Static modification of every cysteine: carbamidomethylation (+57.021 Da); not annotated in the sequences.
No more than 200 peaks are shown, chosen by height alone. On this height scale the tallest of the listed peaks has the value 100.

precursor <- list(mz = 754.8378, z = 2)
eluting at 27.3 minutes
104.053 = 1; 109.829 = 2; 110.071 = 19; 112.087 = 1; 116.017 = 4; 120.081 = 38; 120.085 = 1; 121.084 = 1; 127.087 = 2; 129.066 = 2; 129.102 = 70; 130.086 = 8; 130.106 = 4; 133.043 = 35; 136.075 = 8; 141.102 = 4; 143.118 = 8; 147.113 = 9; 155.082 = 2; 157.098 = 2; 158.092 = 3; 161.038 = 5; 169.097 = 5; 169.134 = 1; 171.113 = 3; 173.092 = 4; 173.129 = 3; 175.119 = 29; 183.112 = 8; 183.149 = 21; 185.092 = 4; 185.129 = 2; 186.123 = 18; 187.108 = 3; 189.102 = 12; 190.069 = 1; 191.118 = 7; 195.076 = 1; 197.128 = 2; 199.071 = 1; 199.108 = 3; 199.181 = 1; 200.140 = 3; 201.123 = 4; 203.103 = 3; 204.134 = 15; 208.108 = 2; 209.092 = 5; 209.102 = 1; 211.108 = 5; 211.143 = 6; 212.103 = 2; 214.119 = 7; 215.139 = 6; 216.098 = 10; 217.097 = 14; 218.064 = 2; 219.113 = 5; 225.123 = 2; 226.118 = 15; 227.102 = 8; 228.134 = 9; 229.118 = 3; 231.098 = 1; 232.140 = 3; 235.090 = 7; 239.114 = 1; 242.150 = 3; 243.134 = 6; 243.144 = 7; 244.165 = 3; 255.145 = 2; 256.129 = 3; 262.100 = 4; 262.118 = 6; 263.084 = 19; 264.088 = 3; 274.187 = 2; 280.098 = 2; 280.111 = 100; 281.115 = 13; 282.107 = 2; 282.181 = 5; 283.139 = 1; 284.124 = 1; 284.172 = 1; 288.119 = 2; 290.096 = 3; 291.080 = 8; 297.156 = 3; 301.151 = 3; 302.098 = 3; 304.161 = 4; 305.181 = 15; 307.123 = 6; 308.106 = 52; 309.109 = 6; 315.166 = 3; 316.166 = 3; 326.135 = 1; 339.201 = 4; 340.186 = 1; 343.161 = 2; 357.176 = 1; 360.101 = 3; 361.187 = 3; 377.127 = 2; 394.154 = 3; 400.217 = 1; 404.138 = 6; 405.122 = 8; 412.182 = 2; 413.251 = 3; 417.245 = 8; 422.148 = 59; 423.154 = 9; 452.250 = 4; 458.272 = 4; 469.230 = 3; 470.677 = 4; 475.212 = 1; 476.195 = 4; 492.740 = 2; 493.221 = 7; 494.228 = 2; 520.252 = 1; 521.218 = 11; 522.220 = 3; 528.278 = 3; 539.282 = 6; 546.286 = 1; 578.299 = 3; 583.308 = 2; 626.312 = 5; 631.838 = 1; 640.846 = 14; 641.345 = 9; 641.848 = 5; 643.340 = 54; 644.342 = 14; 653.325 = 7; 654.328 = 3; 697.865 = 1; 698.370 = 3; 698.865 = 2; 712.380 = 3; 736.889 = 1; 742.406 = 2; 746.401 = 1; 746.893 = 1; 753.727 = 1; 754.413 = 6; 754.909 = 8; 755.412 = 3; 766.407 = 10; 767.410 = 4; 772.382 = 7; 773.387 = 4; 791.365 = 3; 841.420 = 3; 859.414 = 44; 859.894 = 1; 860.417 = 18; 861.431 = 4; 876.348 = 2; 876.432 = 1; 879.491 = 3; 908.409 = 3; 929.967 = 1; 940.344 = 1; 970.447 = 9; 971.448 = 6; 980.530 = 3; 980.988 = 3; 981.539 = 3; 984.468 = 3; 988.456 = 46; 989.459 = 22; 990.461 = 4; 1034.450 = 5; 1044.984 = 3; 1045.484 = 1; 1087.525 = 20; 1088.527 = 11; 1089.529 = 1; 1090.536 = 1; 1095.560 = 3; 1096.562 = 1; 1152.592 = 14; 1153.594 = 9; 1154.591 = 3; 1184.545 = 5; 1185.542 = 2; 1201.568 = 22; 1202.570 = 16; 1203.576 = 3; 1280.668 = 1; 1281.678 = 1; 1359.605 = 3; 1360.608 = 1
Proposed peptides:
#1 CFNVESEPELER, confident, 99%
Elemental formula: C63H97N17O24S
Share of listed intensity explained: 55%
Bonds covered: 10 of 11
Source protein: Diaminopimelate decarboxylase (lysA, B6EP84)
Order not fixed by the main ion series: C1-F2
Peaks accounted for: a2+ (280.111); b3+ (422.148); y5+ (643.340); b2+ (308.106); y8+ (988.456); y7+ (859.414); imm F (120.081); a1+ (133.043); y1+ (175.119); y8+ 13C (989.459); y10+ (1201.568); y9+ (1087.525); y7+ 13C (860.417); internal NV-CO (186.123); y10+ 13C (1202.570); y5+ 13C (644.342); a2+ 13C (281.115); y9+ 13C (1088.527); b4+ (521.218); b3+ 13C (423.154); y8-H2O+ (970.447); b3-NH3+ (405.122); y3+ (417.245); internal EP (227.102); y6+ (772.382); a4+ (493.221); internal NV (214.119); b2+ 13C (309.109); internal EL (243.134); y8-H2O+ 13C (971.448); internal EL-CO (215.139); b3-H2O+ (404.138); internal FN (262.118); internal EP-H2O (209.092); y5-NH3+ (626.312); internal VE-H2O (211.108); y10-NH3+ (1184.545); internal VE-CO (201.123); y2+ (304.161); y8+ 13C2 (990.461); y6+ 13C (773.387); y4-H2O+ (528.278); internal EP-CO (199.108); b4+ 13C (522.220); internal FNV (361.187); b2-H2O+ (290.096); internal EPEL (469.230); y1-NH3+ (158.092); a3+ (394.154); internal VE (229.118); y10+ 13C2 (1203.576); y10-NH3+ 13C (1185.542); a4+ 13C (494.228); internal EL-H2O (225.123); internal NVE (343.161); y9+ 13C3 (1090.536); imm R-NH3 (112.087); y9+ 13C2 (1089.529); imm F 13C (121.084); y3-NH3+ (400.217); internal PEL (340.186); y4+ (546.286)
Apparently also in the isolation window: LNKGDTILNSFTGK, 2+, precursor 754.41. Ions: y1+ (147.113); y2+ (204.134); b2+ (228.134); y3+ (305.181); b4+ (413.251); y4+ (452.250); y5+ (539.282); y6+ (653.325); b7+ (742.406); y7+ (766.407); y8+ (879.491); y10+ (1095.560); y11+ (1152.592)

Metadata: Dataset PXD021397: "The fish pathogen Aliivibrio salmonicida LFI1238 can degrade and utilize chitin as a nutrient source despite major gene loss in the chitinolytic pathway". organism=Aliivibrio salmonicida LFI1238. Experimental condition: strain: LFI1238; medium: minimal medium with 1% beta-chitin as sole carbon source; time: mid-exponential phase. Digestion: trypsin. Fragmentation by HCD; spectra measured on Q Exactive.